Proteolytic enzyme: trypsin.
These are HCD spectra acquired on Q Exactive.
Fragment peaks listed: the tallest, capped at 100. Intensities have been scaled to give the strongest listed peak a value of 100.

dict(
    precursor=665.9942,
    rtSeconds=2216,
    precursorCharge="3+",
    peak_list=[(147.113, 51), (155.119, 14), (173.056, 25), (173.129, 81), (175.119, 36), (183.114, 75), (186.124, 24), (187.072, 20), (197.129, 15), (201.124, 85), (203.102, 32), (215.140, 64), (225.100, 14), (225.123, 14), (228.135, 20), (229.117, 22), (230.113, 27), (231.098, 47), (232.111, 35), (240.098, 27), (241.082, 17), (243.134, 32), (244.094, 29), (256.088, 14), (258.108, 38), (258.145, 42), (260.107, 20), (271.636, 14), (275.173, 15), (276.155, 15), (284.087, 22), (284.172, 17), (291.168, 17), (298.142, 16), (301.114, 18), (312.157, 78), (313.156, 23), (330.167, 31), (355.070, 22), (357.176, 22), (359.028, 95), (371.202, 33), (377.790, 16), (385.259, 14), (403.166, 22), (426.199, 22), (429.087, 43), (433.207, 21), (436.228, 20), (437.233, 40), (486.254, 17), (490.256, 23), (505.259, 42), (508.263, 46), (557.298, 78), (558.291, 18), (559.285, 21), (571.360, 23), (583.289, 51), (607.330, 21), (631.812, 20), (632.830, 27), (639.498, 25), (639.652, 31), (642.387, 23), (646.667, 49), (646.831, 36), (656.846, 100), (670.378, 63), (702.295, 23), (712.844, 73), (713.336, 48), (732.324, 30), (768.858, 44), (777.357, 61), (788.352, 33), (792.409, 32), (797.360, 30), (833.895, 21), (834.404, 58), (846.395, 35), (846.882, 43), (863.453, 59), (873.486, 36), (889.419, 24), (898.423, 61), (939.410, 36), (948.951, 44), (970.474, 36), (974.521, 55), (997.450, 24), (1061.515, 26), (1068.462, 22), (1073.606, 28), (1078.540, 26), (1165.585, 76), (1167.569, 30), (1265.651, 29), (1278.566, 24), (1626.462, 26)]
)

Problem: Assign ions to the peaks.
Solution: 201.124 [b2], 173.129 [a2], 312.157 [b3-H2O], 1165.585 [y11], 183.114 [b2-H2O], 712.844 [y13^2], 777.357 [y14^2], 898.423 [y16^2], 863.453 [y8], 583.289 [y11^2], 147.113 [y1], 508.263 [y4], 948.951 [y17^2], 768.858 [y14-NH3^2], 371.202 [y3], 792.409 [y7], 330.167 [b3], 732.324 [b6], 632.830 [y12^2], 1078.540 [y10], 1061.515 [y10-NH3], 889.419 [y16-H2O^2], 490.256 [y4-H2O], 403.166 [int. LEC[Carbamidomethyl]], 607.330 [y5], 833.895 [y15^2], 284.172 [y2]

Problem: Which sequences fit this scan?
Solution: VTELEC[Carbamidomethyl]VSSQANAVHSHK
Match confidence: 0.99

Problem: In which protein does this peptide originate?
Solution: Homer protein homolog 1 (Homer1, Q9Z2Y3), residues 241 to 258.

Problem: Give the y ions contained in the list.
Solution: y1, y2, y3, y4, y5, y7, y8, y10, y11, y12, y13, y14, y15, y16 and y17.